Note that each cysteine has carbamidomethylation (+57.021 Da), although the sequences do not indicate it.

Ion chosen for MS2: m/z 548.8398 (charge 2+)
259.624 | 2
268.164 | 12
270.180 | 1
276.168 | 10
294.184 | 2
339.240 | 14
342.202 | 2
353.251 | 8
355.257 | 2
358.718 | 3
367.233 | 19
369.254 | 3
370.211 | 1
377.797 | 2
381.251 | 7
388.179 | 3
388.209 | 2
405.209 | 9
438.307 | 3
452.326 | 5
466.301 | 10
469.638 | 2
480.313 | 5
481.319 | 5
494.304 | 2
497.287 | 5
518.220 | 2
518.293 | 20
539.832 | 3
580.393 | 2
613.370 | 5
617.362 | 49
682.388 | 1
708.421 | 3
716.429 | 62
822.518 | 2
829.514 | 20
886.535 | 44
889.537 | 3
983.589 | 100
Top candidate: LPGLVVIETR, 0.99
Modified residues: none
Chemical formula: C50H89N13O14
Monoisotopic mass: 1095.6652 Da
Precursor mass error: -0.1 ppm
Matched intensity: 85%
Bond coverage: 8 of 9
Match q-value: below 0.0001
Protein: N-succinylarginine dihydrolase 1 (astB1, Q9AAL4)
Location: 273-282
Organism: Caulobacter vibrioides
Measured neutral mass: 1095.665 Da
Order not shown by the fragments: T9-R10
Fragment ions: b3 = 268.164; int. GLV = 270.180; y2 = 276.168; int. VIE = 342.202; y6 2+ = 358.718; int. PGLV = 367.233; b4 = 381.251; y3-NH3 = 388.179; y3 = 405.209; a5 = 452.326; int. PGLVV = 466.301; b5 = 480.313; y4 = 518.293; p-H2O 2+ = 539.832; y5 = 617.362; y6 = 716.429; y7 = 829.514; y8 = 886.535; y9 = 983.589

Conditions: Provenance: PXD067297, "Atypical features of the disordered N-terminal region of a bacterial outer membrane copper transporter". Species: Caulobacter vibrioides NA1000. Sample details: strain: NA1000; medium: PYE. The peptides result from digestion with trypsin. Which instrument? timsTOF Pro.